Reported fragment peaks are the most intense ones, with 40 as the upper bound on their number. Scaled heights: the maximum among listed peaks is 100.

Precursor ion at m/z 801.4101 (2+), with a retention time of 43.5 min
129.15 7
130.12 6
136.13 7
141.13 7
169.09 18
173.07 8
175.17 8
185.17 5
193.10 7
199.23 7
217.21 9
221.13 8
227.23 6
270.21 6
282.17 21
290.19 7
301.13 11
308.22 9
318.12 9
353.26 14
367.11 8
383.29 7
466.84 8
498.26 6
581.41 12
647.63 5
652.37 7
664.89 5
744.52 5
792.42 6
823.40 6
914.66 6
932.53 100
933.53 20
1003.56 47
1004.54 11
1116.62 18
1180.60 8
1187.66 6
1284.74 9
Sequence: TDTPALAPSANTSLSR
P(correct): 90%
Runners-up: none in contention
Mods: none; Theoretical neutral mass: 1600.8057 Da; Explained intensity: 62%; Protein: Peptide chain release factor 3 (prfC, I7F834); Location: 13-28; Species: Mycolicibacterium smegmatis
Identified fragments:
129.15 7 unassigned
130.12 6 unassigned
136.13 7 unassigned
141.13 7 unassigned
169.09 18 unassigned
173.07 8 unassigned
175.17 8 y1
185.17 5 unassigned
193.10 7 unassigned
199.23 7 b2-18
217.21 9 b2
221.13 8 unassigned
227.23 6 unassigned
270.21 6 unassigned
282.17 21 unassigned
290.19 7 a3
301.13 11 b3-17
308.22 9 unassigned
318.12 9 b3
353.26 14 unassigned
367.11 8 unassigned
383.29 7 unassigned
466.84 8 y9(2+)
498.26 6 unassigned
581.41 12 b6-18
647.63 5 unassigned
652.37 7 b7-18
664.89 5 unassigned
744.52 5 unassigned
792.42 6 p-18(2+)
823.40 6 unassigned
914.66 6 y9-18
932.53 100 y9
933.53 20 y9 iso1
1003.56 47 y10
1004.54 11 y10 iso1
1116.62 18 y11
1180.60 8 unassigned
1187.66 6 y12
1284.74 9 y13

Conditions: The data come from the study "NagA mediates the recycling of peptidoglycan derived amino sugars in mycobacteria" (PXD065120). Sample: Mycolicibacterium smegmatis. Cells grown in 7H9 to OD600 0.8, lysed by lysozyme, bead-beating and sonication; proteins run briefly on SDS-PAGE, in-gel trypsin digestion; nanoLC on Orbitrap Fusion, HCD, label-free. The sample: material: whole cells; medium: Middlebrook 7H9; time: mid-exponential phase (OD600 0.8); genotype: wild type. The proteins were cleaved with trypsin. The instrument used was Orbitrap Fusion. Fragment m/z values are accurate only to about 0.5.